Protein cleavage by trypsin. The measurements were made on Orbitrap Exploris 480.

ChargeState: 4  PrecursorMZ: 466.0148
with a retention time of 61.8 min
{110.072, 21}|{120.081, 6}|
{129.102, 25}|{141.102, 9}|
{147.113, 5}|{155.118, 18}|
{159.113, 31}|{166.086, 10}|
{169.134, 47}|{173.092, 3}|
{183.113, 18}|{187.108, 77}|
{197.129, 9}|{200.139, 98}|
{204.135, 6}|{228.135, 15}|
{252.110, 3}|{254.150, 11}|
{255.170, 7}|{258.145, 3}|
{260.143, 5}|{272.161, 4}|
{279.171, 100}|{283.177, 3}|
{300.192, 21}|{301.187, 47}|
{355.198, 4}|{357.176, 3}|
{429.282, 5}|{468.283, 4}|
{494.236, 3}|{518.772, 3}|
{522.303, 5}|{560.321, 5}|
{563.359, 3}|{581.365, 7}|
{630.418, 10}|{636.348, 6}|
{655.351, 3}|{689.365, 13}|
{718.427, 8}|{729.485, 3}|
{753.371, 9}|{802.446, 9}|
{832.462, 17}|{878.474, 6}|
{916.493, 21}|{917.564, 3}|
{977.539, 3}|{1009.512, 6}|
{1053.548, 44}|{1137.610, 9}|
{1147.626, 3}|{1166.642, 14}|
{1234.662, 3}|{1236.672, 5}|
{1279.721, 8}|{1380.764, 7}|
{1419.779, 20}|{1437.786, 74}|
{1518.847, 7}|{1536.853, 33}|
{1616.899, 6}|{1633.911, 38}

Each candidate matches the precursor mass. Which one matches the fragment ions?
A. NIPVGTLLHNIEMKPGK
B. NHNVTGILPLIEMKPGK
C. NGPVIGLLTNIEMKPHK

NIPVGTLLHNIEMKPGK, choice A.

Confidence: 0.99
What each peak is: {"y1": 147.113, "y2": 204.135, "y3": 301.187, "y4": 429.282, "y5": 560.321, "y6": 689.365, "y7": 802.446, "y8": 916.493, "y9": 1053.548, "y10": 1166.642, "y11": 1279.721, "y12": 1380.764, "y13": 1437.786, "y14": 1536.853, "y15": 1633.911, "b2": 228.135, "y1-H2O": 129.102, "y2-NH3": 187.108, "y3-H2O": 283.177, "y13-H2O": 1419.779, "y14-H2O": 1518.847, "a2": 200.139, "int(PV-CO)": 169.134, "int(PV)": 197.129, "int(HN)": 252.110, "int(PVG)": 254.150, "int(VGT)": 258.145, "int(MK)": 260.143, "int(GTL)": 272.161, "int(PVGT)": 355.198, "int(NIE)": 357.176, "int(PVGTL)": 468.283, "int(HNIE)": 494.236, "int(PVGTLL)": 581.365, "imm(H)": 110.072}